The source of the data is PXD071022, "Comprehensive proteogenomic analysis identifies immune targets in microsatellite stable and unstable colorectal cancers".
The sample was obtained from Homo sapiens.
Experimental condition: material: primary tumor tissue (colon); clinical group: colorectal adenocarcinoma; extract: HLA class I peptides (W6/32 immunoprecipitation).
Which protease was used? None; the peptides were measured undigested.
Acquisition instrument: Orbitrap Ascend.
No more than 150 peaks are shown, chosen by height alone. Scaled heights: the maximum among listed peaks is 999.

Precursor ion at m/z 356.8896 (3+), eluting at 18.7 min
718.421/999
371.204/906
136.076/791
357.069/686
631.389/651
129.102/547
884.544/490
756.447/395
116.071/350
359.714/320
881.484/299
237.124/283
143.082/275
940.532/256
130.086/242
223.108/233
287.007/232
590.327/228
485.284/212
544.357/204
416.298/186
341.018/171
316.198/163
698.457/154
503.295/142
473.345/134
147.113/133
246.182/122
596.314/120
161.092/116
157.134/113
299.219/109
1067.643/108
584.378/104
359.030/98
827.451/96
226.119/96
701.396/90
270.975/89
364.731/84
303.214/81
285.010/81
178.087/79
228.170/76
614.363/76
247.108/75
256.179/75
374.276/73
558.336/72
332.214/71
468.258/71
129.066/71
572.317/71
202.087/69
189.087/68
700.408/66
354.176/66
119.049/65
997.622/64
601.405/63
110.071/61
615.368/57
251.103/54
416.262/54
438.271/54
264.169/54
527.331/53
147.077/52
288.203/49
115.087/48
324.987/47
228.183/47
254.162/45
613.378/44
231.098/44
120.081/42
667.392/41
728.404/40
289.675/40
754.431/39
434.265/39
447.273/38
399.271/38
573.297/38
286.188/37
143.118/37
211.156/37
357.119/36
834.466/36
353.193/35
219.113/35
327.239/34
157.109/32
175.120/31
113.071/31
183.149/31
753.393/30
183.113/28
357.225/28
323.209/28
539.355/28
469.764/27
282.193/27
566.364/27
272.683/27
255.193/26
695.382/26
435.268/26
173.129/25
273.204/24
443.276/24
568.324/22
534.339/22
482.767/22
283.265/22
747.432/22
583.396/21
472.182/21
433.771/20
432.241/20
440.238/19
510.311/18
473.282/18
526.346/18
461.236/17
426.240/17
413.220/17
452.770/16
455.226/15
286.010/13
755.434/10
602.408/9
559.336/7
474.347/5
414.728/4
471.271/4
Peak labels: 371.20 is b3 | 129.10 is y1-H2O | 130.09 is y1-NH3 | 698.46 is y6 | 473.35 is y4 | 147.11 is y1 | 246.18 is y2 | 596.31 is b5 | 584.38 is y5-NH3 | 226.12 is b4-NH3^2+ | 228.17 is y2-H2O | 256.18 is b2 | 374.28 is y3 | 468.26 is b4 | 354.18 is b3-NH3 | 601.41 is y5 | 228.18 is a2 | 120.08 is b2-NH3^2+ | 667.39 is a6 | 353.19 is b3-H2O | 695.38 is b6 | 568.32 is a5 | 452.77 is b8-H2O^2+ | 602.41 is y5 isotope | 474.35 is y4 isotope
Proposed peptides:
1) RVDPQVKVK | 99%
PTMs: none
Chemical formula: C47H85N15O13
Precursor error: +1.7 ppm
Matched intensity: 22%
Backbone bonds with an ion: 7 of 8
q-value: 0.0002
From protein: Actin filament-associated protein 1-like 1 (AFAP1L1, Q8TED9)
Location: 591-599
Species: Homo sapiens
Precursor neutral mass: 1067.647 Da
Stretches of unproven order: R1-V2